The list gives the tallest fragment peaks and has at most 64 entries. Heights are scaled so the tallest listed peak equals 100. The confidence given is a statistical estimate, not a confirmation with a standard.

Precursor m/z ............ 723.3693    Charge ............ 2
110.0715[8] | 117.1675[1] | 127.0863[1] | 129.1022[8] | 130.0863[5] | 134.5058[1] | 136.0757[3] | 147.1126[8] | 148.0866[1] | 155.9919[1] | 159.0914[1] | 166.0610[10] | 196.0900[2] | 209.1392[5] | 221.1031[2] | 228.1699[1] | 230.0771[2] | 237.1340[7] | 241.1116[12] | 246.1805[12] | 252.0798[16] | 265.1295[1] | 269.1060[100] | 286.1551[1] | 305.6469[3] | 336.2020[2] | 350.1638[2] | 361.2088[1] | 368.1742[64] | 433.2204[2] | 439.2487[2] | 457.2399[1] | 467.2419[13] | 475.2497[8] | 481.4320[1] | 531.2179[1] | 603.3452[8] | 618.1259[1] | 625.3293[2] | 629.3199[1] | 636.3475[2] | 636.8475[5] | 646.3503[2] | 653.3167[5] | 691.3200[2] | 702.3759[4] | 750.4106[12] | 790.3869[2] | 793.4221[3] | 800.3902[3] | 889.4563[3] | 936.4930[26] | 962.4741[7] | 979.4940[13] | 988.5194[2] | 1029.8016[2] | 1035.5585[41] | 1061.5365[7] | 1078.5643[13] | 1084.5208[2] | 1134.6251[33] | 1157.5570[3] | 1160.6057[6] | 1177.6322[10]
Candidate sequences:
1) MHVVWFK[Carbamyl]NDVK: 90%
PTMs: carbamylation on K7
Elemental formula: C67H100N18O16S
Monoisotopic mass: 1444.7285 Da
Error: -3.1 ppm
Matched intensity: 64%
Bond coverage: 9 of 10
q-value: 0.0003
Source protein: Titin (Ttn, A2ASS6)
Measured neutral mass: 1444.724 Da
Stretches of unproven order: M1-H2
What each peak is: y1 at 147.1126; y2 at 246.1805; y3 at 361.2088; y4 at 475.2497; y5 at 646.3503; y6 at 793.4221; y7 at 979.4940; y8 at 1078.5643; y9 at 1177.6322; b2 at 269.1060; b3 at 368.1742; b4 at 467.2419; b5 at 653.3167; b6 at 800.3902; y1-H2O at 129.1022; y1-NH3 at 130.0863; y2-H2O at 228.1699; y4-H2O at 457.2399; y5-NH3 at 629.3199; y7-NH3 at 962.4741; y8-NH3 at 1061.5365; y9-NH3 at 1160.6057; b3-H2O at 350.1638; a2 at 241.1116; a4 at 439.2487; a5 at 625.3293; int(HV-CO) at 209.1392; int(ND) at 230.0771; int(HV) at 237.1340; int(VW) at 286.1551; int(HVV) at 336.2020; int(VWF) at 433.2204; imm H at 110.0715; imm W at 159.0914

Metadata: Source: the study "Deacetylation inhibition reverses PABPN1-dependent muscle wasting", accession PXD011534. Biological source: Mus musculus. Conditions of this sample: genotype: PABPN1 knockdown (shRNA); extract: acetyl-lysine peptide enrichment. Proteins were digested with trypsin. Spectra were acquired on Q Exactive.